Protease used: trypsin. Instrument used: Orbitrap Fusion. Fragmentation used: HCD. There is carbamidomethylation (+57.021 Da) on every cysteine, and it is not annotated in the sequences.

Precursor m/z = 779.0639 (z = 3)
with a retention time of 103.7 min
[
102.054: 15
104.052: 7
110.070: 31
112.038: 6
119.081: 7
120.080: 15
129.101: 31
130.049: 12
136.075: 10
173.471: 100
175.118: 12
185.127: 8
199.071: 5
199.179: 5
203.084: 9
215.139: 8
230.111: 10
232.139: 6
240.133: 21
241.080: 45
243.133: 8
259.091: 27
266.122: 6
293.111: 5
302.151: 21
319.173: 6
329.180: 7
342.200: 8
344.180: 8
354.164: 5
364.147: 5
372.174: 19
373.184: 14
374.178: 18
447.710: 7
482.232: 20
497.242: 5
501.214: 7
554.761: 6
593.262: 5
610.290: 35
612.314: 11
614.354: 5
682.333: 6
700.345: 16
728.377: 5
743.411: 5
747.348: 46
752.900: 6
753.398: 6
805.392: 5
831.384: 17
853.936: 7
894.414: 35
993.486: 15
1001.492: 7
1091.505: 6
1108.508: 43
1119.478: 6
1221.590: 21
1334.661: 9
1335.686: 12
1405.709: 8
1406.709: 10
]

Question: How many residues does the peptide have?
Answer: Residues: 20.

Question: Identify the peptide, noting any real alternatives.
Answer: (+42.01)-SELEKAMVALIDVFHQYSGR 99%

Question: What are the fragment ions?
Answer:
mz,ion
102.054,a1
104.052,immonium M
110.070,immonium H
120.080,immonium F
130.049,b1
136.075,immonium Y
175.118,y1
185.127,int. AL
203.084,int. AM
215.139,int. EL-CO
232.139,y2
241.080,b2-H2O
243.133,int. EL
259.091,b2
266.122,int. HQ
302.151,int. AMV
319.173,y3
329.180,int. EKA
342.200,int. LID
344.180,a3
354.164,b3-H2O
372.174,b3
374.178,y6++
447.710,y7++
482.232,y4
497.242,y8++
501.214,b4
554.761,y9++
593.262,y5-NH3
610.290,y5
682.333,b6-H2O
700.345,b6
747.348,y6
752.900,y13++
753.398,y13++ isotope
831.384,b7
853.936,y15++
894.414,y7
993.486,y8
1001.492,b9
1108.508,y9
1221.590,y10
1334.661,y11
1405.709,y12
1406.709,y12 isotope

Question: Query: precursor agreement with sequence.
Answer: Since the calculated m/z is 779.0632, the error works out to +0.9 ppm.

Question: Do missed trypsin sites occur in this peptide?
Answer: 1 skipped, after K5.